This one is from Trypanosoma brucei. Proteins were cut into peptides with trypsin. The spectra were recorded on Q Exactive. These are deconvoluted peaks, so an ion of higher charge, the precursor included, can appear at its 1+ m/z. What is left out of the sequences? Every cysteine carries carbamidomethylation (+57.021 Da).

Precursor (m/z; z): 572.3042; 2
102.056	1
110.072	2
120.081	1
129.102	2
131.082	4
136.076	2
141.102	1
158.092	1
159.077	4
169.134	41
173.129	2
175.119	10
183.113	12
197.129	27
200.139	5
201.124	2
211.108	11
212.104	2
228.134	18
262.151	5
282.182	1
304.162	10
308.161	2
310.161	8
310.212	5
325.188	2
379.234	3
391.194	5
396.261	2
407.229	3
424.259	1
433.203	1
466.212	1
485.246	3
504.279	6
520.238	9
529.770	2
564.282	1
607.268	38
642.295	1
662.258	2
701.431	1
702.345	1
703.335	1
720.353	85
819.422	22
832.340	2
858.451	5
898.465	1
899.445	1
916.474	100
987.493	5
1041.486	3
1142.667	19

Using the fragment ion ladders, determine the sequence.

With a charge of 2+, the precursor at m/z 572.3042 amounts to 1142.594 Da as a neutral molecule.

y series from the C-terminal end, starting value H2O + H+ (19.018):
y1 175.119: +156.101 = R
y2 304.162: +129.043 = E
y3 433.203: +129.041 = E
y4 520.238: +87.035 = S
y5 607.268: +87.030 = S
y6 720.353: +113.085 = L/I
y7 819.422: +99.069 = V
y8 916.474: +97.052 = P
From: last y ion; to: whole peptide (MH+); difference: 227.13 = a gap, perhaps A + R, or L/I + N, or Q + V

b ladder, read from the N-terminal end, beginning with a proton (1.007):
b2 228.134: +227.127 = a gap, perhaps A + R, or L/I + N, or Q + V
b3 325.188: +97.054 = P
b4 424.259: +99.071 = V

Putting the steps together: (227.127 Da)PVLSSEER. This is not a full sequence. Any L could be I.

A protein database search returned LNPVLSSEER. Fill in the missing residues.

The gap of 227.127 is LN, calculated 227.127.
The whole peptide comes to 1142.593 Da, against 1142.594 measured.

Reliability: almost certain
Labelled peaks:
102.06	Imm-E
158.09	y1-NH3
169.13	internal PV-CO
173.13	internal LS-CO
175.12	y1
183.11	internal LS-H2O
197.13	internal PV
200.14	a2
201.12	internal LS
211.11	b2-NH3
212.10	internal NP
228.13	b2
304.16	y2
308.16	b3-NH3
310.21	internal PVL
325.19	b3
396.26	a4
407.23	b4-NH3
424.26	b4
433.20	y3
520.24	y4
607.27	y5
702.35	y6-H2O
720.35	y6
819.42	y7
898.47	y8-H2O
899.45	y8-NH3
916.47	y8